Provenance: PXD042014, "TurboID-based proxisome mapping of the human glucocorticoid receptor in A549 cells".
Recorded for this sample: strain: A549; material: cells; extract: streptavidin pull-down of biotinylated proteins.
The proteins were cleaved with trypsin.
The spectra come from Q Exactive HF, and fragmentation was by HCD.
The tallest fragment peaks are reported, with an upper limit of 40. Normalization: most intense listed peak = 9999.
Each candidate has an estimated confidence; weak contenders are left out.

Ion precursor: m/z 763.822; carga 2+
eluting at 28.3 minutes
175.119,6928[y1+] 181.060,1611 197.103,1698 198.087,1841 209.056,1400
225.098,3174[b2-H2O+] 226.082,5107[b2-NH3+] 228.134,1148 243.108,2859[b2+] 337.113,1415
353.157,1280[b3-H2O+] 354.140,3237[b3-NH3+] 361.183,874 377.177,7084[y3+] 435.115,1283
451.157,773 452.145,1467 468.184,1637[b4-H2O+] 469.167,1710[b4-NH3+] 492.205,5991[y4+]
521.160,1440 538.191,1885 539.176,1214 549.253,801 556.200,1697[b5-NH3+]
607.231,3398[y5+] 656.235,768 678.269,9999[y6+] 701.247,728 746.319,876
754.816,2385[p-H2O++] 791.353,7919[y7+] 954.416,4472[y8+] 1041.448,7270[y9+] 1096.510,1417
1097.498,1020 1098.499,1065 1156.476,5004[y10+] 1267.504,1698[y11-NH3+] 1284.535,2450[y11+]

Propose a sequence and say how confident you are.
QNQDSYLADDSDR (confidence 99%)

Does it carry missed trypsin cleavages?
No missed cleavages.

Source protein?
Nuclear receptor-interacting protein 1 (NRIP1, P48552), residues 825 to 837.